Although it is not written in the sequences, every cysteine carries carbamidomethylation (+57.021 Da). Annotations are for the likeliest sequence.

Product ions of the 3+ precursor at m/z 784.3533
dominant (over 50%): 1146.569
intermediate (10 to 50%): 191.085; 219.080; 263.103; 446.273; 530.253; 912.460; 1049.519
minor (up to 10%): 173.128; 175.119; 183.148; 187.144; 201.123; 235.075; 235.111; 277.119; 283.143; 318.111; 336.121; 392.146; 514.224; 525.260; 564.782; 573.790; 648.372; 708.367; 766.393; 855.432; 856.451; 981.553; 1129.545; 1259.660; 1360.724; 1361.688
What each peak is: 1146.569 (y(10)), 191.085 (a(2)), 912.460 (y(8)), 446.273 (y(4)), 219.080 (b(2)), 263.103 (int. FD), 1049.519 (y(9)), 525.260 (y(9)^2+), 573.790 (y(10)^2+), 175.119 (y(1)), 1259.660 (y(11)), 855.432 (y(7)), 1129.545 (y(10)-17), 318.111 (int. SM[Oxidation]T-18), 708.367 (y(6)), 277.119 (int. FE), 173.128 (int. IS-28), 564.782 (y(10)-18^2+), 336.121 (int. SM[Oxidation]T), 201.123 (int. IS), 235.075 (int. SM[Oxidation]), 392.146 (int. DFE)
Top candidate: SMFDFESM[Oxidation]TLPHGFFDAISR 0.70; or SM[Oxidation]FDFESMTLPHGFFDAISR 0.30
These differ only in where the modification sits.
Protein: PRA1 family protein F2 (PRA1F2, Q9C889); Protein's organism: Arabidopsis thaliana

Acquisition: The sample comes from Arabidopsis thaliana. Sample details: strain: Col-0; material: roots; treatment: naphthyl acetic acid; dose: 5 µM; time: 3 days after treatment (17 days growth); medium: 0.3x Murashige and Skoog, 1% sucrose, liquid; extract: anti-GFP co-immunoprecipitation of crosslinked microsomes. Protease: trypsin. Run on Q Exactive.